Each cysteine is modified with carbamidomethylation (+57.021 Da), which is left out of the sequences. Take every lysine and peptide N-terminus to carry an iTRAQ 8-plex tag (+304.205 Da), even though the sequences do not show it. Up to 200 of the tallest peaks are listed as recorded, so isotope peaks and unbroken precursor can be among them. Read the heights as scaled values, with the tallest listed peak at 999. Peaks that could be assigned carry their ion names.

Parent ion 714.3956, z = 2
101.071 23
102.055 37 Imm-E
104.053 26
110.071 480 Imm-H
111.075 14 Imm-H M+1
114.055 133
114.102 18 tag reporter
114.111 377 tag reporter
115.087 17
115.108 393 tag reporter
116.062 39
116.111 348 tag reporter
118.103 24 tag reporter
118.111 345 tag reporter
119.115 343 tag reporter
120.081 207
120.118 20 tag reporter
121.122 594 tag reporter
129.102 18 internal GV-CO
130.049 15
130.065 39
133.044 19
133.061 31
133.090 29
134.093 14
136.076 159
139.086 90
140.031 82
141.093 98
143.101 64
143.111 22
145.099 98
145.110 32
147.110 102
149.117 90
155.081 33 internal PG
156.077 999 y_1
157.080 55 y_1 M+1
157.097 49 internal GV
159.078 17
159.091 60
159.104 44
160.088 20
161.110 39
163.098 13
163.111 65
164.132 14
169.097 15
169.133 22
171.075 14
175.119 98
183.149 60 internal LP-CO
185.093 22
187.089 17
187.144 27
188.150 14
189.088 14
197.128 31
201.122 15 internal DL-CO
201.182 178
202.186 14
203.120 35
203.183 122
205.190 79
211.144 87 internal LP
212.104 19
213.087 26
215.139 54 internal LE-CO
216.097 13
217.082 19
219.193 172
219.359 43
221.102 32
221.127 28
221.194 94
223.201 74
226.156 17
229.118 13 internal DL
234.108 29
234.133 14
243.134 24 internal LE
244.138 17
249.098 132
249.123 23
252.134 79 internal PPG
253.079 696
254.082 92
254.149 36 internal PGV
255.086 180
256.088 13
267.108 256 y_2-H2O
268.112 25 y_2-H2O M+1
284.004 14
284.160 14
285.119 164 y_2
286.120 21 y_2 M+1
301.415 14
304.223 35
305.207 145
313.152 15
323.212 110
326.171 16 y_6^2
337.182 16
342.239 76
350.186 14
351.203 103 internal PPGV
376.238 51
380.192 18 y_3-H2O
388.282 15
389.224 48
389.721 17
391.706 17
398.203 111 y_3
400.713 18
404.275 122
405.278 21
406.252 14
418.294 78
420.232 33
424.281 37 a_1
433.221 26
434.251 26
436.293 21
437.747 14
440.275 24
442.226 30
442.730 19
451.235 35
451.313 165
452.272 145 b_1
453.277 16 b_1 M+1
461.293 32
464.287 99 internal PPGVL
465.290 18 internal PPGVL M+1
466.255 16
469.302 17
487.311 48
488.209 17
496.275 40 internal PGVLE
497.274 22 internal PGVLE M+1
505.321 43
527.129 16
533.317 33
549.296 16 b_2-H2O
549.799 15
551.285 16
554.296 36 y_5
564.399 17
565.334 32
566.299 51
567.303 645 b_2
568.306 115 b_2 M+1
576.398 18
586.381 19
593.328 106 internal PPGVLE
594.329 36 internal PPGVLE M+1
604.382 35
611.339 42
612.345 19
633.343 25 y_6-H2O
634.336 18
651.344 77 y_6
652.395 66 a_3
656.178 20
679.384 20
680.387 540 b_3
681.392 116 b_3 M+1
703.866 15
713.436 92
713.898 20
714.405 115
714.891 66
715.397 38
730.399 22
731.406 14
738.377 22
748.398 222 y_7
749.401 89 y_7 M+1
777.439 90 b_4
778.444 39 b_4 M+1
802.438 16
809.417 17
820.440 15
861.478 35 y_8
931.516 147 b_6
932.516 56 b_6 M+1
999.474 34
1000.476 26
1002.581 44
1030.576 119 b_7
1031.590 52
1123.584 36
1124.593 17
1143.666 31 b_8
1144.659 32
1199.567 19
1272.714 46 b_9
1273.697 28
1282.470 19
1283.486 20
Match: FDLPPGVLEH
Reliability: 99%
Modifications: only the fixed ones
Elemental formula: C60[13C]7H102N15[15N]O18
Theoretical neutral mass: 1426.7763 Da
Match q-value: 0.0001
Specificity: one end was not made by the enzyme

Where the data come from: Origin (species): Penaeus vannamei. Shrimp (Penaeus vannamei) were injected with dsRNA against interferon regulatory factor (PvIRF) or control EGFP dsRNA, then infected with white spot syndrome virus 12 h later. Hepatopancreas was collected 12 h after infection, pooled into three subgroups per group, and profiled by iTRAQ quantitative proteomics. The protein sample was treated with trypsin for digestion. The instrument in this experiment was Q Exactive HF.